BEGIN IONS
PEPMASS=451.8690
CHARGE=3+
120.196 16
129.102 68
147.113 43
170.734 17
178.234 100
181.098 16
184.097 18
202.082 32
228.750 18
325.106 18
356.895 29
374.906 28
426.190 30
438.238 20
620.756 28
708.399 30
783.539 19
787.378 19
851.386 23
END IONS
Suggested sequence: INSGMHM(ox)EYQK
ID confidence: 85%
Modifications: oxidation on M7 | Elemental formula: C56H88N16O19S2 | Calculated monoisotopic mass: 1352.5853 Da | Precursor mass error: -0.1 ppm | Cleavages seen: 4 of 10 | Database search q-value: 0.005 | Protein match: Uncharacterized protein LOC113496684 (LOC113496684, A0A7E5VTX1) | Protein positions: 84-94 | Species: Trichoplusia ni
Ion assignments: 147.113: y1, 438.238: y3, 851.386: y6, 426.190: y6++, 620.756: y10++, 129.102: y1-H2O, 787.378: y6-CH4SO

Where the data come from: Organisms in this study: Spodoptera frugiperda and Trichoplusia ni. The sample: strain: High Five; material: cells; extract: tryptic peptides, high pH reversed-phase prefractionated; method: MaxQuant Andromeda peak list, HCD FTMS. Digested with trypsin. Note that fragments of known charge are reported as if singly charged.